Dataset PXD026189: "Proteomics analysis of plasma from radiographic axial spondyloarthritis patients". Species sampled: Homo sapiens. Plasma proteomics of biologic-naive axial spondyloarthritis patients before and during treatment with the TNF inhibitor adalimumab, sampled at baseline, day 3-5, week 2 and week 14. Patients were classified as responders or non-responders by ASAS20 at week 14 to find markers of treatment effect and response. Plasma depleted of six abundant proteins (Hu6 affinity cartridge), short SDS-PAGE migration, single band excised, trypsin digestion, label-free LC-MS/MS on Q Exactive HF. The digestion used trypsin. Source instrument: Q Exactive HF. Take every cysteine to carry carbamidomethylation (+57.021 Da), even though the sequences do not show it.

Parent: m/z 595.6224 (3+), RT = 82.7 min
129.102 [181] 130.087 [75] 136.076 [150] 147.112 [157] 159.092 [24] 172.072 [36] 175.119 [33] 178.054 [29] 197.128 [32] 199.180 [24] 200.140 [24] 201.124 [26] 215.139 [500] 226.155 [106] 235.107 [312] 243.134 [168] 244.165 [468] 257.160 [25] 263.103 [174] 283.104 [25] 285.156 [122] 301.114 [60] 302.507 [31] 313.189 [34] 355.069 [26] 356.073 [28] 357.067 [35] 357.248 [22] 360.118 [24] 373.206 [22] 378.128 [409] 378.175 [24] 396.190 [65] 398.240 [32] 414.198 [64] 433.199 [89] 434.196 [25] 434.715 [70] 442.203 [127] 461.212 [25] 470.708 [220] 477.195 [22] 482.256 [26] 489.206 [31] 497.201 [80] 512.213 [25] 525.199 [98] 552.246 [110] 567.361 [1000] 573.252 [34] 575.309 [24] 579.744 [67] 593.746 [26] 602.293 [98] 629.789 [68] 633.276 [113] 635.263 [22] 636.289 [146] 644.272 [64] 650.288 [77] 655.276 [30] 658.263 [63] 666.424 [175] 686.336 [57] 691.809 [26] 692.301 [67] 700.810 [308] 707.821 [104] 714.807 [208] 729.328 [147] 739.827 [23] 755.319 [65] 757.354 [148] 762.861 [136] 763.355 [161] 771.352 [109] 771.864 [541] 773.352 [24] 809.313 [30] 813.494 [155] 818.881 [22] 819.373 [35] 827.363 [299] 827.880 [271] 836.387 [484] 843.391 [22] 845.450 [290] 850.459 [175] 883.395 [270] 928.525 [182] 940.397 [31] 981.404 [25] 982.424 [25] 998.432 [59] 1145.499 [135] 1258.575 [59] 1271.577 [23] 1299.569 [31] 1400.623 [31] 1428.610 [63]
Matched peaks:
ion	m/z
y1 +K	147.112
y2 +P	244.165
y3 +L	357.248
y7	845.450
y8 +D(+37.95)	998.432
y9 +F	1145.499
y9++	573.252
y10 +I	1258.575
y10++	629.789
y11++ +L	686.336
y13++ +GN	771.864
y14++ +E	836.387
b2 +IE	243.134
b4 +GN	414.198
b12	1428.610
y1-H2O	129.102
y1-NH3	130.087
y2-H2O	226.155
y8-NH3	981.404
y13-H2O++	762.861
y13-NH3++	763.355
y14-NH3++	827.880
b4-H2O	396.190
a2	215.139
a12	1400.623
internal-EGN-H2O	283.104
internal-GNL	285.156
internal-EGN	301.114
internal-GNLI	398.240
internal-PNNY	489.206
internal-PNNYL	602.293
imm(Y)	136.076
Rank 1: IEGNLIFDPNNYLPK plus a calcium ion in place of two protons (+37.947 Da), site not determined
Certainty: good, 90%
From protein: Apolipoprotein B-100 (APOB, P04114)
Position in protein: 655-669
Neutral mass: 1783.845 Da